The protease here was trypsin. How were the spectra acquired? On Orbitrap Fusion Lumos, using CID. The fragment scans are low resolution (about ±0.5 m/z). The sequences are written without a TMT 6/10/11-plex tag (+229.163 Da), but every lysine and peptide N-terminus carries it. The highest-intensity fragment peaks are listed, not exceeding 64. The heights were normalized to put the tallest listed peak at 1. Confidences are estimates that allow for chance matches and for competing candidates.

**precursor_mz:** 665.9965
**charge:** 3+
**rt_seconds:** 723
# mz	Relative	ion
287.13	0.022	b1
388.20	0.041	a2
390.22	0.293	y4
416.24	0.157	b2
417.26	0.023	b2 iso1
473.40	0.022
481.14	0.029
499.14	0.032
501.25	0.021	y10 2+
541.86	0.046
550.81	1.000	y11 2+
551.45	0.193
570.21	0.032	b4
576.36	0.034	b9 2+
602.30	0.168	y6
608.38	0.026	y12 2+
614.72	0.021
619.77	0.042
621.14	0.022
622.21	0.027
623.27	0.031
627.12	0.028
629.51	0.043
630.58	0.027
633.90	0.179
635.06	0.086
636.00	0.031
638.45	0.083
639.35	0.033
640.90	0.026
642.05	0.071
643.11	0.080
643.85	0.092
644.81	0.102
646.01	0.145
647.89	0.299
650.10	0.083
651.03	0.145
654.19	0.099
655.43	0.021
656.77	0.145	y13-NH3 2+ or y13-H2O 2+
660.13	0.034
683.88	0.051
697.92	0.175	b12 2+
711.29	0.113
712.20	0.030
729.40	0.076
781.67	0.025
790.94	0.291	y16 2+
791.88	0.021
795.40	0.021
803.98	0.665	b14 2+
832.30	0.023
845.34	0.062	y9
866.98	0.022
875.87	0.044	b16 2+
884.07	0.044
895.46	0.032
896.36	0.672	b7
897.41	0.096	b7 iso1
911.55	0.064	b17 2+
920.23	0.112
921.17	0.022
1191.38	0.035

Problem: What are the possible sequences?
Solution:
- GEPGPNDVRGGEPDGSAR (0.99)

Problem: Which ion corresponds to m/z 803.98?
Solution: The ion b14 2+ gives the peak at m/z 803.98; it corresponds to the first 14 residues (GEPGPNDVRGGEPD), charge 2+.

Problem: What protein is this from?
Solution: La-related protein 1 (LARP1, Q6PKG0), residues 37 to 54.